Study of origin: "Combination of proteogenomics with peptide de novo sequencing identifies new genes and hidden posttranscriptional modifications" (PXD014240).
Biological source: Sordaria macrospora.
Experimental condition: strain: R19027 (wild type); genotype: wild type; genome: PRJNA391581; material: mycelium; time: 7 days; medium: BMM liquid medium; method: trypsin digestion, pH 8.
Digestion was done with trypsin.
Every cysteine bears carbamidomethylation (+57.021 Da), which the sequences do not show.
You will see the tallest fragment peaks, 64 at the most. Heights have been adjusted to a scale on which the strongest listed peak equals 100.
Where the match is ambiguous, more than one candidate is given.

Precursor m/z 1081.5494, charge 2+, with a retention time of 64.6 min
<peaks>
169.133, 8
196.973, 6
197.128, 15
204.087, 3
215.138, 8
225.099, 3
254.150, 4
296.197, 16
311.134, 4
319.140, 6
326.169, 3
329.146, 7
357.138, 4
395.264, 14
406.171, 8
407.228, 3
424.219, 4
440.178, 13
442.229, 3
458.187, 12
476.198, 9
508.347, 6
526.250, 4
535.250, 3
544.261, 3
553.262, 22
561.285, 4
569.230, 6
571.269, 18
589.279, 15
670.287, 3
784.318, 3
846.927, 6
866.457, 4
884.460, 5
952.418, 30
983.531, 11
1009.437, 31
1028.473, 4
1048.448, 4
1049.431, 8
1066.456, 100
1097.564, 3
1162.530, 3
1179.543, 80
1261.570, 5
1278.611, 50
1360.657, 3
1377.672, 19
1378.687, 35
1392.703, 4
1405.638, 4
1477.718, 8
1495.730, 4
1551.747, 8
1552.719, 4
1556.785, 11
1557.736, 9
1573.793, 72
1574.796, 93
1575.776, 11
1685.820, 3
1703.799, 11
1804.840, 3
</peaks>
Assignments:
| m/z | ion |
|---|---|
| 319.14 | y2 +HY |
| 406.17 | y3 +S |
| 569.23 | y4 +Y |
| 670.29 | y5 +T |
| 784.32 | y6 +N |
| 952.42 | y8 +PA |
| 1009.44 | y9 +G |
| 1066.46 | y10 +G |
| 1179.54 | y11 +L |
| 1278.61 | y12 +V |
| 1377.67 | y13 +V |
| 1573.79 | y15 +PV |
| 215.14 | b2 +LT |
| 589.28 | b6 |
| 884.46 | b9 +PVV |
| 983.53 | b10 +V |
| 1048.45 | y10-H2O |
| 1049.43 | y10-NH3 |
| 1162.53 | y11-NH3 |
| 1261.57 | y12-NH3 |
| 1360.66 | y13-NH3 |
| 1556.79 | y15-NH3 |
| 1685.82 | y16-NH3 |
| 197.13 | b2-H2O |
| 254.15 | b3-H2O |
| 442.23 | b5-H2O |
| 571.27 | b6-H2O |
| 866.46 | b9-H2O |
| 561.29 | a6 |
| 225.10 | internal SH |
| 296.20 | internal PVV |
| 326.17 | internal EPV |
| 395.26 | internal PVVV |
| 508.35 | internal PVVVL |
| 1574.80 | y15 iso1 |
Peptide call: LTGSTEPVVVLGGPANTYSHY [0.90]
PTMs: none; Theoretical neutral mass: 2161.0691 Da; Mass error: +7.0 ppm; Intensity explained: 75%; Cleavages seen: 13 of 20; Neutral mass: 2161.084 Da; Order not shown by the fragments: L1-T2, G3-E6, P7-V8, P14-A15, H20-Y21